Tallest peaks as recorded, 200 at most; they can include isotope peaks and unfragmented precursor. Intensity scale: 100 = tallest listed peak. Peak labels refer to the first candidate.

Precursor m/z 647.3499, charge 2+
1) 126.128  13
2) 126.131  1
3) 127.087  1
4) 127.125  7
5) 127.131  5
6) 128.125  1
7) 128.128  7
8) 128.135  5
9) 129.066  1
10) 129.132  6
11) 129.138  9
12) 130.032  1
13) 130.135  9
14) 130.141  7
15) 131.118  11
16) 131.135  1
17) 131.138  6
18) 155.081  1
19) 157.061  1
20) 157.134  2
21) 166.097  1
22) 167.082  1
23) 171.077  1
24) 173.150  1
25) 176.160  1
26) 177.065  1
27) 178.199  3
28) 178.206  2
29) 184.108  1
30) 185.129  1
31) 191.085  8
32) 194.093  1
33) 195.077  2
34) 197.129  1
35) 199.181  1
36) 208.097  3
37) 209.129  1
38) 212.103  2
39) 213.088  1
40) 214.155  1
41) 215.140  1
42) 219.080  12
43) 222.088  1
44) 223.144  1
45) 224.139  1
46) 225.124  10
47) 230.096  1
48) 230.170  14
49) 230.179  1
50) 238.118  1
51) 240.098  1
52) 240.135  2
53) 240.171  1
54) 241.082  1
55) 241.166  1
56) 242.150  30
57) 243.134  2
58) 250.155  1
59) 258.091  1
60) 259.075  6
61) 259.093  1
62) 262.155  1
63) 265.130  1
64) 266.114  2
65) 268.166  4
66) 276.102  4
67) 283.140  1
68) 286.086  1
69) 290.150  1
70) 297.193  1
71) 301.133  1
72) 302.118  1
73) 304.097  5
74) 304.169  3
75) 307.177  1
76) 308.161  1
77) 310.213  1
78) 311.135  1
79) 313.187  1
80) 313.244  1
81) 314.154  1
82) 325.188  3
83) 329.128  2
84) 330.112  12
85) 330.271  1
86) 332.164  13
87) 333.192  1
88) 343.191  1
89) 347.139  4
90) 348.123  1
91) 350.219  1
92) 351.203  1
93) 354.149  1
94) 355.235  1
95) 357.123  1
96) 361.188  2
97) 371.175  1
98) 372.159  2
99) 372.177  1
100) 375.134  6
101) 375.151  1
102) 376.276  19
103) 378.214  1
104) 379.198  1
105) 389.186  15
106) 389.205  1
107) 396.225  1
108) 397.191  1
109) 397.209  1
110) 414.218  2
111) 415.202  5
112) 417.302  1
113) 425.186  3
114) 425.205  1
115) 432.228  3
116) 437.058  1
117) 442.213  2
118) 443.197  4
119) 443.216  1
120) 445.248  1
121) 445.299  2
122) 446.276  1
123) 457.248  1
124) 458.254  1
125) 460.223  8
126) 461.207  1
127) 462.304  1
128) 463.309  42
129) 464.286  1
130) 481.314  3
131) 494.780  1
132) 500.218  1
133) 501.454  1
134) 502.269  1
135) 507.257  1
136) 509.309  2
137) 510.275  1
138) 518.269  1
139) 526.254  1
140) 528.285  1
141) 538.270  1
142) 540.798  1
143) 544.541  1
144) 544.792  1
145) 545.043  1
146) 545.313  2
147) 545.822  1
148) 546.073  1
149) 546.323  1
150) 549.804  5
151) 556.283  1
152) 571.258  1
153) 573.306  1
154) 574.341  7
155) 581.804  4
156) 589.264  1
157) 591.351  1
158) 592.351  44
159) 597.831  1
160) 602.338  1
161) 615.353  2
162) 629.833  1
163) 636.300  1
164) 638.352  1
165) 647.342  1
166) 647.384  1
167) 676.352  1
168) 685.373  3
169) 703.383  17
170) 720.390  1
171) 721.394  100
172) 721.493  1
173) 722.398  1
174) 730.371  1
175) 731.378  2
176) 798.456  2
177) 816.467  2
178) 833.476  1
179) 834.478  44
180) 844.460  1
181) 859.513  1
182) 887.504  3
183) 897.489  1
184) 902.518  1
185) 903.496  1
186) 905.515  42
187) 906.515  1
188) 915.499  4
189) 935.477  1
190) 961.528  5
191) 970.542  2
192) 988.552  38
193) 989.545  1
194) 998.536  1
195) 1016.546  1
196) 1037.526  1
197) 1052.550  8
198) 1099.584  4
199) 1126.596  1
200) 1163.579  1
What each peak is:
- 376.276: y1
- 463.309: y2
- 592.351: y3
- 721.394: y4
- 834.478: y5
- 905.515: y6
- 1052.550: y7
- 242.150: b2
- 389.186: b3
- 460.223: b4
- 573.306: b5
- 445.299: y2-H2O
- 574.341: y3-H2O
- 703.383: y4-H2O
- 816.467: y5-H2O
- 887.504: y6-H2O
- 988.552: y7-CH4SO
- 518.269: y7-NH3(2+)
- 1163.579: y8-NH3
- 581.804: y8-H2O(2+)
- 224.139: b2-H2O
- 225.124: b2-NH3
- 325.188: b3-CH4SO
- 371.175: b3-H2O
- 372.159: b3-NH3
- 396.225: b4-CH4SO
- 442.213: b4-H2O
- 443.197: b4-NH3
- 509.309: b5-CH4SO
- 556.283: b5-NH3
- 214.155: a2
- 361.188: a3
- 432.228: a4
- 545.313: a5
- 615.353: p-CH4SO(2+)
- 638.352: p-H2O(2+)
- 157.134: internal AI-CO
- 185.129: internal AI
- 191.085: internal M[Oxidation]A-CO
- 215.140: internal IE-CO
- 219.080: internal M[Oxidation]A
- 241.082: internal EE-H2O
- 243.134: internal IE
- 259.093: internal EE
- 276.102: internal QM[Oxidation]
- 332.164: internal M[Oxidation]AI
- 347.139: internal QM[Oxidation]A
- 372.177: internal IEE
- 443.216: internal AIEE
- 461.207: internal M[Oxidation]AIE
- 230.170: intact tag
- 126.128: tag reporter
- 126.131: tag reporter
- 127.125: tag reporter
- 127.131: tag reporter
- 128.125: tag reporter
- 128.128: tag reporter
- 128.135: tag reporter
- 129.132: tag reporter
- 129.138: tag reporter
- 130.135: tag reporter
- 130.141: tag reporter
- 131.135: tag reporter
- 131.138: tag reporter
- 722.398: y4 13C
- 906.515: y6 13C
Candidate sequences:
  LQM[Oxidation]AIEESK[TMT6plex] (99%)
Mods: oxidation on M3 and a TMT 6/10/11-plex tag on K9 | Elemental formula: C52[13C]4H97N12[15N]O19S | Mass error: +0.3 ppm | Matched intensity: 77% | Cleavages seen: 7 of 8 | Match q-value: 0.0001 | Taxon: Mus musculus | Order not shown by the fragments: L1-Q2

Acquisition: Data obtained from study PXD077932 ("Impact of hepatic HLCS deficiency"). The sample was obtained from Mus musculus. Conditions of this sample: run type: fraction series; material: liver; genotype: Hlcs floxed; time: 24 h fasted; tmt mix: eGFP-injected control and iCre-injected Hlcs liver knockout; fraction: 5. Protease used: trypsin. Run on Orbitrap Fusion Lumos, fragmented with HCD.